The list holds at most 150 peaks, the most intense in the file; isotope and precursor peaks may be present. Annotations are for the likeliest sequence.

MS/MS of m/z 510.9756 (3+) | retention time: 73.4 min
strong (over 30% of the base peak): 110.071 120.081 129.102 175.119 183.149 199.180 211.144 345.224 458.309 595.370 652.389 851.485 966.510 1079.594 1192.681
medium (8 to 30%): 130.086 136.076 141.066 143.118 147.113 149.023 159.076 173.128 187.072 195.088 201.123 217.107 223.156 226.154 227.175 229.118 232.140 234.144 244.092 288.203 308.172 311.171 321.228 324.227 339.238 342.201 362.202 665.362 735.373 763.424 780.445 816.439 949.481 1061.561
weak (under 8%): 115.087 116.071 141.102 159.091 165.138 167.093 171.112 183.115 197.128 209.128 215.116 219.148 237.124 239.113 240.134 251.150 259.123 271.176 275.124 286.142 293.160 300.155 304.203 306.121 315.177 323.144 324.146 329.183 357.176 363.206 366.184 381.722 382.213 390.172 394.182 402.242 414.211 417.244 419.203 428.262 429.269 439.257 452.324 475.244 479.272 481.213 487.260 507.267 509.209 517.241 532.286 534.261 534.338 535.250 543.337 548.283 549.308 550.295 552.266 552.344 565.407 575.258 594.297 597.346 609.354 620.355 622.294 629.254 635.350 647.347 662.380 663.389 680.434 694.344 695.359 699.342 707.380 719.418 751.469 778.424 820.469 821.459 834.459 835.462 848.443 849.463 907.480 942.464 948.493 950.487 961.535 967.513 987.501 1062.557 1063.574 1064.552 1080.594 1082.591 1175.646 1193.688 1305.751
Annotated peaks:
m/z 110.071: imm(H)
m/z 143.118: internal LG-CO
m/z 159.076: internal DA-CO
m/z 167.093: internal GH-CO
m/z 171.112: internal LG
m/z 175.119: y1
m/z 183.149: internal PI-CO
m/z 187.072: internal DA
m/z 195.088: internal GH
m/z 199.180: internal II-CO
m/z 201.123: internal ID-CO
m/z 209.128: b2-NH3
m/z 211.144: internal PI
m/z 215.116: y2-NH3
m/z 223.156: internal HL-CO
m/z 226.154: b2
m/z 227.175: internal II
m/z 229.118: internal ID
m/z 232.140: y2
m/z 251.150: internal HL
m/z 300.155: internal IDA
m/z 308.172: internal GHL
m/z 321.228: b3-H2O
m/z 323.144: internal QGH
m/z 324.227: internal PII
m/z 339.238: b3
m/z 342.201: internal IID
m/z 345.224: y3
m/z 382.213: y7-NH3^2
m/z 394.182: internal AQGH
m/z 452.324: b4
m/z 458.309: y4
m/z 475.244: y9-NH3^2
m/z 565.407: b5
m/z 595.370: y5
m/z 652.389: y6
m/z 680.434: b6
m/z 751.469: b7
m/z 763.424: y7-NH3
m/z 780.445: y7
m/z 834.459: y8-NH3
m/z 835.462: y8-NH3 iso1
m/z 851.485: y8
m/z 948.493: y9-H2O
m/z 949.481: y9-NH3
m/z 950.487: y9-NH3 iso1
m/z 966.510: y9
m/z 967.513: y9 iso1
m/z 1079.594: y10
m/z 1080.594: y10 iso1
m/z 1175.646: y11-NH3
m/z 1192.681: y11
m/z 1193.688: y11 iso1
Suggested sequence: KPIIIDAQGHLLGR
Confidence in the match: very strong
Mods: none
Explained intensity: 66%
Taxon: Schistosoma mansoni
Order not shown by the fragments: K1-P2

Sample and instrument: The sample was sourced from Schistosoma mansoni. The sample: material: male head; time: adult, 45 days after mouse infection; sex: male. The peptides come from proteins digested with trypsin.